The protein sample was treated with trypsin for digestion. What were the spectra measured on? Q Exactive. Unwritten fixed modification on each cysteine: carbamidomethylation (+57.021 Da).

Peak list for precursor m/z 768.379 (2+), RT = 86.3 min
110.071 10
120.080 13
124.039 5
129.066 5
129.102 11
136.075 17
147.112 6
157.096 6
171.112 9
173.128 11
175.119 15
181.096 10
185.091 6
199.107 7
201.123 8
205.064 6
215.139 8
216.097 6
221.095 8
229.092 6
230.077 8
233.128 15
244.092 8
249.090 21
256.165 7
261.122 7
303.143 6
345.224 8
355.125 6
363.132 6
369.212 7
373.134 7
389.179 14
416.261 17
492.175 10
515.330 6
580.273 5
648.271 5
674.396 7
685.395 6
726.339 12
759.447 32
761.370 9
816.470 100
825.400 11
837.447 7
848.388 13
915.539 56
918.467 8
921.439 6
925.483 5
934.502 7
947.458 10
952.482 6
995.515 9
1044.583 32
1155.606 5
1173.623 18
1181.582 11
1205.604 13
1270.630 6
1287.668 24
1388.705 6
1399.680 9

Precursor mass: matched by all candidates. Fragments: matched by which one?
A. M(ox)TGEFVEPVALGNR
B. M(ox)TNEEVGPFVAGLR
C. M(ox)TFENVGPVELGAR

Selected: B, M(ox)TNEEVGPFVAGLR. Matching b and y ions: 4 for A, 14 for B and 5 for C.

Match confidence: high
Peaks accounted for: imm. F (120.080), internal-AG (129.066), internal-VG-CO (129.102), internal-VG (157.096), internal-VA (171.112), y_1 (175.119), b_2-CH4SO (185.091), internal-TN (216.097), a_2 (221.095), internal-NE (244.092), b_2 (249.090), y_3 (345.224), internal-NEE-H2O (355.125), b_3 (363.132), internal-NEE (373.134), y_4 (416.261), b_4 (492.175), y_5 (515.330), y_7 (759.447), y_8 (816.470), y_9 (915.539), y_10 (1044.583), y_11-H2O (1155.606), y_11 (1173.623), y_12-NH3 (1270.630), y_12 (1287.668), y_13 (1388.705)